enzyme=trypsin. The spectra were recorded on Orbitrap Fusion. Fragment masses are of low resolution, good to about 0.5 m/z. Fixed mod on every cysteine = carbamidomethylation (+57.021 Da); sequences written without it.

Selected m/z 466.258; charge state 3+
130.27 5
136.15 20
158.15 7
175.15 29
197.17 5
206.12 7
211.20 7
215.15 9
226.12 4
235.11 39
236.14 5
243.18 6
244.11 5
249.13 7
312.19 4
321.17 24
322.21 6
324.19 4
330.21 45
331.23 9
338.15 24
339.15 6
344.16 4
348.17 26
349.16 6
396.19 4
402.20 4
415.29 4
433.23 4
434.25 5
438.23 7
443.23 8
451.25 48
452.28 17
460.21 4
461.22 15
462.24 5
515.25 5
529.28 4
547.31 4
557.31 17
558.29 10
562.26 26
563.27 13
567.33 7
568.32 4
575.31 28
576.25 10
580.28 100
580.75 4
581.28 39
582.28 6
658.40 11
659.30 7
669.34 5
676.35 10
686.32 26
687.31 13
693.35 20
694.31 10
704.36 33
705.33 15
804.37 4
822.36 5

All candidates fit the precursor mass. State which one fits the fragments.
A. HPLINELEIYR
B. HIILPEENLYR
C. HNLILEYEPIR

A
Matched fragment ions of the b and y series: 13 for A, 7 for B and 3 for C.

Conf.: 99%
Labelled peaks:
* 136.15 = imm Y
* 175.15 = y1
* 226.12 = y3^2
* 235.11 = b2
* 321.17 = y2-NH3
* 330.21 = b3-H2O
* 338.15 = y2
* 348.17 = b3
* 434.25 = y3-NH3
* 443.23 = b4-H2O
* 451.25 = y3
* 452.28 = y3 iso1
* 461.22 = b4
* 462.24 = b4 iso1
* 557.31 = b5-H2O
* 562.26 = y4-H2O
* 575.31 = b5
* 576.25 = b5 iso1
* 580.28 = y4
* 676.35 = y5-NH3 or a6
* 686.32 = b6-H2O
* 687.31 = b6-H2O iso1
* 693.35 = y5
* 694.31 = y5 iso1
* 704.36 = b6
* 705.33 = b6 iso1
* 804.37 = y6-H2O
* 822.36 = y6